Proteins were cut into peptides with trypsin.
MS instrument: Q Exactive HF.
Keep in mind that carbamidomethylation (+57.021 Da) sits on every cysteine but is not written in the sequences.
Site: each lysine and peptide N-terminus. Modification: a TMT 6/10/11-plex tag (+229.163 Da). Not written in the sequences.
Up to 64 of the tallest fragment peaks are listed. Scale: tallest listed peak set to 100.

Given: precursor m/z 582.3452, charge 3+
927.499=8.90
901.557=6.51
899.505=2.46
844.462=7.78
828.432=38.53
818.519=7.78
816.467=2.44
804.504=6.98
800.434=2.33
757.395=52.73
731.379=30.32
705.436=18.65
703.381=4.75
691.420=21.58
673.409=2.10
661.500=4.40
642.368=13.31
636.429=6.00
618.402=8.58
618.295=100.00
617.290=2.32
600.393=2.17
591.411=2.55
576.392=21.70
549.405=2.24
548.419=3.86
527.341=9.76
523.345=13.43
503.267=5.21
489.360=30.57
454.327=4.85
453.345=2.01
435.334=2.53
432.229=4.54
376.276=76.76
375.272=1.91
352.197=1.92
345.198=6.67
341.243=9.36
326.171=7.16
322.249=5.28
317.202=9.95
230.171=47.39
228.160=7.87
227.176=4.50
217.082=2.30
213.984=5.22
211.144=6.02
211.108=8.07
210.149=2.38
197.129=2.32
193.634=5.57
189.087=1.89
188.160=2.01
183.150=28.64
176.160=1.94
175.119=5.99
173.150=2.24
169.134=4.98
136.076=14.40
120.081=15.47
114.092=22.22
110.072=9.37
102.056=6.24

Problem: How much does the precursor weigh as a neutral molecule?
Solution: The calculation (m/z − 1.00728) × 3 returns 1744.014 Da.

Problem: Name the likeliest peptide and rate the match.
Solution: DSADLLPLDSLK - 99%

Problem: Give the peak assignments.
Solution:
183.150  int(LP-CO)
211.144  int(LP)
227.176  int(LL)
230.171  tag ion
317.202  a1
326.171  int(PLD)
345.198  b1
376.276  y1
432.229  b2
489.360  y2
503.267  b3
576.392  y3
618.295  b4
673.409  y4-H2O
691.420  y4
703.381  a5
731.379  b5
804.504  y5
816.467  a6
844.462  b6
901.557  y6

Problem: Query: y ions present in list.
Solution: y1, y2, y3, y4, y5 and y6.

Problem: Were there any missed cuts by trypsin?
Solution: No site was missed.

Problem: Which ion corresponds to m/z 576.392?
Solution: The peak at m/z 576.392 comes from y3, that is, the last 3 residues (SLK), charge 1+.